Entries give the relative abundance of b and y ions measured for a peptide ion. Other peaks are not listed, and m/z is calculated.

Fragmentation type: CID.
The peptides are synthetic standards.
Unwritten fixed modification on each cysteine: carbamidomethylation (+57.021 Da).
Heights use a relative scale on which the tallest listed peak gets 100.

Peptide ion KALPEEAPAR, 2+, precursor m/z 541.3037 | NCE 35
[175.119,2%] [y1]
[200.139,2%] [b2]
[313.223,16%] [b3]
[343.209,4%] [y3]
[385.196,14%] [y7++]
[414.246,9%] [y4]
[418.729,1%] [b8++]
[441.738,16%] [y8++]
[668.361,6%] [b6]
[672.331,4%] [y6]
[739.398,3%] [b7]
[769.384,100%] [y7]
[882.468,16%] [y8]
[907.488,2%] [b9]
[953.505,19%] [y9]

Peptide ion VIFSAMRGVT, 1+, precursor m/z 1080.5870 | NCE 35
[360.228,1%] [b3]
[432.257,3%] [y4]
[447.260,2%] [b4]
[518.297,8%] [b5]
[563.297,3%] [y5]
[634.334,5%] [y6]
[649.338,7%] [b6]
[721.366,6%] [y7]
[805.439,96%] [b7]
[862.460,28%] [b8]
[868.435,11%] [y8]
[961.529,100%] [b9]
[981.519,2%] [y9]

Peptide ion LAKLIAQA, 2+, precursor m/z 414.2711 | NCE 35
[185.128,14%] [b2]
[218.114,7%] [y2]
[289.151,28%] [y3]
[305.718,2%] [b6++]
[313.223,9%] [b3]
[369.747,100%] [b7++]
[402.235,3%] [y4]
[426.307,8%] [b4]
[515.319,5%] [y5]
[539.392,47%] [b5]
[610.429,26%] [b6]
[643.414,31%] [y6]
[714.451,6%] [y7]
[738.487,6%] [b7]

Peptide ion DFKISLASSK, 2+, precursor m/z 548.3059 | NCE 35
[234.145,1%] [y2]
[263.103,1%] [b2]
[321.177,3%] [y3]
[391.198,4%] [b3]
[392.214,4%] [y4]
[417.258,33%] [y8++]
[490.792,100%] [y9++]
[504.282,14%] [b4]
[505.298,8%] [y5]
[591.314,2%] [b5]
[592.330,38%] [y6]
[704.398,2%] [b6]
[705.414,53%] [y7]
[775.435,1%] [b7]
[833.509,11%] [y8]

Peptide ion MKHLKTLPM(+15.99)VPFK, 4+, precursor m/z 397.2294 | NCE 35
[130.575,2%] [b2++]
[147.113,6%] [y1]
[196.121,11%] [y3++]
[245.655,10%] [y4++]
[260.143,2%] [b2]
[294.181,5%] [y2]
[317.193,8%] [b8+++]
[366.205,100%] [b9+++]
[370.218,2%] [b6++]
[391.234,48%] [y3]
[426.760,3%] [b7++]
[431.579,2%] [b11+++]
[442.925,2%] [y11+++]
[475.286,3%] [b8++]
[485.623,3%] [y12+++]
[490.302,16%] [y4]
[510.286,2%] [b4]
[538.812,1%] [y9++]
[548.804,58%] [b9++]
[598.338,16%] [b10++]
[637.338,2%] [y5]

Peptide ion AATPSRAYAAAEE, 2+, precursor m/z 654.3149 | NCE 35
[244.129,3%] [b3]
[277.103,13%] [y2]
[341.182,2%] [b4]
[348.140,25%] [y3]
[419.177,17%] [y4]
[480.749,4%] [b10++]
[490.214,22%] [y5]
[516.267,27%] [b11++]
[532.754,48%] [y10++]
[580.788,100%] [b12++]
[583.278,32%] [y11++]
[584.315,7%] [b6]
[618.796,9%] [y12++]
[724.315,1%] [y7]
[818.416,33%] [b8]
[889.453,31%] [b9]
[960.490,78%] [b10]
[1031.527,67%] [b11]
[1064.501,14%] [y10]
[1160.569,4%] [b12]

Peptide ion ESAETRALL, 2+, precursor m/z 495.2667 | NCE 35
[217.082,4%] [b2]
[245.186,14%] [y2]
[288.119,3%] [b3]
[316.223,4%] [y3]
[351.711,2%] [y6++]
[373.177,5%] [b7++]
[387.229,5%] [y7++]
[417.162,8%] [b4]
[429.719,100%] [b8++]
[430.745,36%] [y8++]
[472.324,33%] [y4]
[518.209,2%] [b5]
[573.372,41%] [y5]
[674.310,4%] [b6]
[702.414,14%] [y6]
[745.348,11%] [b7]
[773.452,13%] [y7]
[858.432,19%] [b8]
[860.484,2%] [y8]